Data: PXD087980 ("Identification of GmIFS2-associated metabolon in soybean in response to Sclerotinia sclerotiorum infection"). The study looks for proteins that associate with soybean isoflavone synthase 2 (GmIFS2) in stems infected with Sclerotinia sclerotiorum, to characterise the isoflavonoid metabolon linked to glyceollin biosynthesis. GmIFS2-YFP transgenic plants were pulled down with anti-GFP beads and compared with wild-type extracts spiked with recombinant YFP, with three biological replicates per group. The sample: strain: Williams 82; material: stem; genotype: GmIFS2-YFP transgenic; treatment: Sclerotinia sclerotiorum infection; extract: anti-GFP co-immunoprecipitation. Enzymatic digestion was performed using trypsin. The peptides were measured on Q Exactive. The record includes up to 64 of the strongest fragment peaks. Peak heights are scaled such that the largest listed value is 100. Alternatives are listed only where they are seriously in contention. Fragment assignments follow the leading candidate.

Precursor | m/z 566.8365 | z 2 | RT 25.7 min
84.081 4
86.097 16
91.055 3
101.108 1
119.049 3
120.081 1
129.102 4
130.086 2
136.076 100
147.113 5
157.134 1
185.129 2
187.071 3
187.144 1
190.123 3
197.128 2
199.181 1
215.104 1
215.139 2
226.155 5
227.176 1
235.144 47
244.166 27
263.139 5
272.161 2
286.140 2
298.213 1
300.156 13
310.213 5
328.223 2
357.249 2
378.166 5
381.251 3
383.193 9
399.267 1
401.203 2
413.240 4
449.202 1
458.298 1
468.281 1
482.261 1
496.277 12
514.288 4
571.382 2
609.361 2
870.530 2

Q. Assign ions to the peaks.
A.
- y1 +K, 147.113
- y2 +P, 244.166
- y3 +I, 357.249
- y4 +T, 458.298
- y5 +L, 571.382
- y8 +DAI, 870.530
- b2 +YV, 263.139
- b3 +D, 378.166
- b4 +A, 449.202
- y1-H2O, 129.102
- y1-NH3, 130.086
- y2-H2O, 226.155
- a2, 235.144
- AI-CO internal, 157.134
- AI internal, 185.129
- DA internal, 187.071
- LT-CO internal, 187.144
- LT-H2O internal, 197.128
- IL-CO internal, 199.181
- VD internal, 215.104
- LT internal, 215.139
- IL internal, 227.176
- VDA internal, 286.140
- AIL internal, 298.213
- DAI internal, 300.156
- ILT-H2O internal, 310.213
- ILT internal, 328.223
- DAIL internal, 413.240
- immonium K-NH3, 84.081
- immonium L/I, 86.097
- immonium K, 101.108
- immonium Y, 136.076

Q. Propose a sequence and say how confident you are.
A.
  YVDAILTIPK	0.99

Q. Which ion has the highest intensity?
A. The peak at m/z 136.076 is the ion immonium Y, which here means the immonium ion of tyrosine.

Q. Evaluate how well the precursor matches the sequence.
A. The computed m/z is 566.8343; the error is therefore +4.0 ppm.

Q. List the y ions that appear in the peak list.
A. y1, y2, y3, y4, y5 and y8.